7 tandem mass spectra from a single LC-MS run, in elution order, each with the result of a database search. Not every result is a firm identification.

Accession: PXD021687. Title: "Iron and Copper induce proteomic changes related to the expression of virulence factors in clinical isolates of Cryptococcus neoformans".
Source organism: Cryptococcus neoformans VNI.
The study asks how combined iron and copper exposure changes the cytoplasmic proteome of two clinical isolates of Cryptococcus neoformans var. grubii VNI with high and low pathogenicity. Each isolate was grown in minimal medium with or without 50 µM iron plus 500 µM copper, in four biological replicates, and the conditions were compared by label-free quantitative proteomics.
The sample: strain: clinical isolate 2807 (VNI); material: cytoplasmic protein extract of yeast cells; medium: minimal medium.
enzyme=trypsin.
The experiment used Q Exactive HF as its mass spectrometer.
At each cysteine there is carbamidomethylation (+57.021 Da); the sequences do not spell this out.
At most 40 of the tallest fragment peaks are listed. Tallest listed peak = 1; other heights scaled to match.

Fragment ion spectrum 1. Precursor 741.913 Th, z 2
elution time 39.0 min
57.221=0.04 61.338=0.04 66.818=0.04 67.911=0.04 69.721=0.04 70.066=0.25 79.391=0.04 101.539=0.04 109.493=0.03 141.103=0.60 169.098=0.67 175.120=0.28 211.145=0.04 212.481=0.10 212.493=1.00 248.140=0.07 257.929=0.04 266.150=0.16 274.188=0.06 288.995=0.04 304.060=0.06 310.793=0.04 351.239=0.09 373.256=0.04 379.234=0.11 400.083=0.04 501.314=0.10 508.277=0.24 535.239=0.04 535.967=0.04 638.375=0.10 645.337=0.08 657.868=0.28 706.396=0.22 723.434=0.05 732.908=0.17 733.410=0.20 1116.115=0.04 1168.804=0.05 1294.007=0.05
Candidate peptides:
1. APPIEHSIHQVVR - near certain, 99%
Molecular formula: C66H107N21O18
Observed mass: 1481.811 Da
Assignments: 70.066 is P immonium; 141.103 is a2+; 169.098 is b2+; 175.120 is y1+; 211.145 is int(PI); 248.140 is b3-H2O+; 266.150 is b3+; 274.188 is y2+; 351.239 is a4+; 373.256 is y3+; 379.234 is b4+; 501.314 is y4+; 508.277 is b5+; 638.375 is y5+; 645.337 is b6+; 657.868 is y11++; 706.396 is y12++; 732.908 is prec-H2O++; 733.410 is prec-H2O++ 13C

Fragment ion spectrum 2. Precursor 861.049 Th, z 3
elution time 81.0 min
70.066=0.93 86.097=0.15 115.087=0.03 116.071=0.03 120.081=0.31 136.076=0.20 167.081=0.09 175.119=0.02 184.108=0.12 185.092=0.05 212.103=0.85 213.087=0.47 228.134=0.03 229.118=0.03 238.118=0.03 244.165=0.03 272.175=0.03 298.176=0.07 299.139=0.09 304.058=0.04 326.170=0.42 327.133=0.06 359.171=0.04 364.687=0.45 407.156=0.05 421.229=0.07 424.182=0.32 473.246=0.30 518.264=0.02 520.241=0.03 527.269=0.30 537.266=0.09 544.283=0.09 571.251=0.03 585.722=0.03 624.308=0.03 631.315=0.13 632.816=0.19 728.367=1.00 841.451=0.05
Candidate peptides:
1. YYTEHMTEDFPNPDLPSAPNSR - very likely, 90%
Molecular formula: C113H161N29O39S
Observed mass: 2580.125 Da
Assignments: 70.066 is P immonium; 86.097 is L/I immonium; 120.081 is F immonium; 136.076 is Y immonium; 167.081 is int(PS-H2O); 175.119 is y1+; 184.108 is int(PN-CO); 185.092 is int(PS); 212.103 is int(PN); 213.087 is int(PD); 229.118 is int(DL); 298.176 is int(LPS); 299.139 is a2+; 326.170 is int(PDL); 327.133 is b2+; 359.171 is int(FPN); 364.687 is y7++; 421.229 is y8++; 424.182 is int(PNPD); 473.246 is y4+; 518.264 is y10-H2O++; 527.269 is y10++; 537.266 is int(PNPDL); 544.283 is y5+; 585.722 is b9++; 624.308 is y12-NH3++; 631.315 is y6+; 632.816 is y12++; 728.367 is y7+; 841.451 is y8+

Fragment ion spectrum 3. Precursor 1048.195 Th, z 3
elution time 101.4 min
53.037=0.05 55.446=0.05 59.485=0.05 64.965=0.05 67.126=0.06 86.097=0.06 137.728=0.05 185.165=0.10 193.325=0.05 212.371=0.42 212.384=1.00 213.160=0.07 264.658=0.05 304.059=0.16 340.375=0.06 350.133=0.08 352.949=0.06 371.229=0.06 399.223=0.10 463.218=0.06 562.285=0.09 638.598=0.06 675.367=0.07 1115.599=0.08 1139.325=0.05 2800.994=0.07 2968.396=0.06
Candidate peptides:
1. LVGEYIENQCVNPSFIVGHPQVM[Oxidation]SPLAK - toss-up, 60%
2. anything else - toss-up, 40%
Observed mass: 3141.563 Da
Assignments: 86.097 is L/I immonium; 185.165 is a2+; 213.160 is b2+; 371.229 is a4+; 399.223 is b4+; 562.285 is b5+; 675.367 is b6+

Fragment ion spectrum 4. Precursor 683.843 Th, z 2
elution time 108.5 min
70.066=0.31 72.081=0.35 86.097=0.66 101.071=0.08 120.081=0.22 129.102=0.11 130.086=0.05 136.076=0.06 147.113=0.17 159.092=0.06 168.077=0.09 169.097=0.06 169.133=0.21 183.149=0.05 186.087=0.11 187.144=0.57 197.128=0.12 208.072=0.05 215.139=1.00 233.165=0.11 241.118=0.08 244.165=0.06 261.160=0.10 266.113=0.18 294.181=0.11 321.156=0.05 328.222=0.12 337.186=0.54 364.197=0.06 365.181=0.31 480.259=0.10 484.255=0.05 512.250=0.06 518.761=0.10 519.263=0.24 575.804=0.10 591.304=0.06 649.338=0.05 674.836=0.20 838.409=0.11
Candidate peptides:
1. QGPVFGSVDWFK - very likely, 90%
Molecular formula: C66H91N15O17
Observed mass: 1365.671 Da
Assignments: 70.066 is P immonium; 72.081 is V immonium; 101.071 is a1+; 120.081 is F immonium; 129.102 is y1-H2O+; 130.086 is y1-NH3+; 147.113 is y1+; 159.092 is W immonium; 168.077 is b2-H2O+; 186.087 is b2+; 266.113 is b3-NH3+; 294.181 is y2+; 364.197 is b4-H2O+; 365.181 is b4-NH3+; 480.259 is y3+; 512.250 is b5-NH3+; 591.304 is y10++; 674.836 is prec-H2O++; 838.409 is y7+

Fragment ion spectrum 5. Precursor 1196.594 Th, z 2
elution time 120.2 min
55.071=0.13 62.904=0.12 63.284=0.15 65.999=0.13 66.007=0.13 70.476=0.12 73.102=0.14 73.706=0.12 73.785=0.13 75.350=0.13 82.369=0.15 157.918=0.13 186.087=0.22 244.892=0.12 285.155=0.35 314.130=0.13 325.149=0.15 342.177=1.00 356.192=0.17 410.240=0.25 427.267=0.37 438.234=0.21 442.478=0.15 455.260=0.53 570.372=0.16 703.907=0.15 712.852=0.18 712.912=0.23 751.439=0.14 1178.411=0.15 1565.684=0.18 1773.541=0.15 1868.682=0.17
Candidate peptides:
1. NAVGIPVVSSSGAGSPADFEEVFR - toss-up, 60%
2. anything else - toss-up, 40%
Observed mass: 2391.173 Da
Assignments: 186.087 is b2+; 285.155 is b3+; 325.149 is b4-NH3+; 342.177 is b4+; 427.267 is a5+; 438.234 is b5-NH3+; 455.260 is b5+

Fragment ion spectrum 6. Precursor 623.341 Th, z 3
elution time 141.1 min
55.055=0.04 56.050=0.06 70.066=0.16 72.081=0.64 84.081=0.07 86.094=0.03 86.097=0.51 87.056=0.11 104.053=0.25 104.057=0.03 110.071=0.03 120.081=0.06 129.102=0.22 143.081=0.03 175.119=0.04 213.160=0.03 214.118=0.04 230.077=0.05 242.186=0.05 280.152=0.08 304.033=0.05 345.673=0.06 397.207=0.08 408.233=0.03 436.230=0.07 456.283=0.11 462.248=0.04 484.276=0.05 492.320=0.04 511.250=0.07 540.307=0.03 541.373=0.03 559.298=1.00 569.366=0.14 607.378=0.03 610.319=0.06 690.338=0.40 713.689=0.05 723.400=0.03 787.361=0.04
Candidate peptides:
1. IKLDVPLADNVMPTWR - very likely, 90%
Molecular formula: C85H138N22O23S
Observed mass: 1867.001 Da
Assignments: 70.066 is P immonium; 72.081 is V immonium; 84.081 is K-NH3 immonium; 86.097 is L/I immonium; 87.056 is N immonium; 104.053 is M immonium; 175.119 is y1+; 214.118 is int(NV); 230.077 is int(DN); 242.186 is b2+; 280.152 is y4++; 345.673 is y5++; 397.207 is int(PLAD); 456.283 is int(KLDV); 462.248 is y3+; 511.250 is int(PLADN); 540.307 is b10++; 541.373 is a5+; 559.298 is y4+; 569.366 is b5+; 610.319 is int(PLADNV); 690.338 is y5+

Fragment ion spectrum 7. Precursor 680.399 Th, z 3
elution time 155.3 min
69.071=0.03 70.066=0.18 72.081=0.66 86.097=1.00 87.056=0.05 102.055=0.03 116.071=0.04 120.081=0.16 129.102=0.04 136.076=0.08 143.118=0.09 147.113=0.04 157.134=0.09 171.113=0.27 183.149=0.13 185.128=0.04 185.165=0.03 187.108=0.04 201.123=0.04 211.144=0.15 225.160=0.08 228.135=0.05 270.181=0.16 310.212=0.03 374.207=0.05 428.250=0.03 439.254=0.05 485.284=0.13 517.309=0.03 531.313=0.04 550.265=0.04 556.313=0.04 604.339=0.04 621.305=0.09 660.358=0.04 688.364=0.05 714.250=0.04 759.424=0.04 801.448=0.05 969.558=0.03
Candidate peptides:
1. GLVPIYSINIPLVEAALEK - very likely, 90%
Molecular formula: C96H159N21O27
Observed mass: 2038.175 Da
Assignments: 70.066 is P immonium; 72.081 is V immonium; 86.097 is L/I immonium; 87.056 is N immonium; 102.055 is E immonium; 129.102 is y1-H2O+; 136.076 is Y immonium; 143.118 is a2+; 147.113 is y1+; 157.134 is int(AL-CO); 171.113 is b2+; 183.149 is int(PI-CO); 185.128 is int(AL); 201.123 is int(SI); 211.144 is int(PI); 228.135 is int(IN); 270.181 is b3+; 310.212 is int(LVP); 374.207 is int(PIY); 428.250 is int(SINI); 439.254 is int(PLVE); 485.284 is y9++; 531.313 is y5+; 660.358 is y6+; 688.364 is int(PIYSIN); 759.424 is y7+; 969.558 is y9+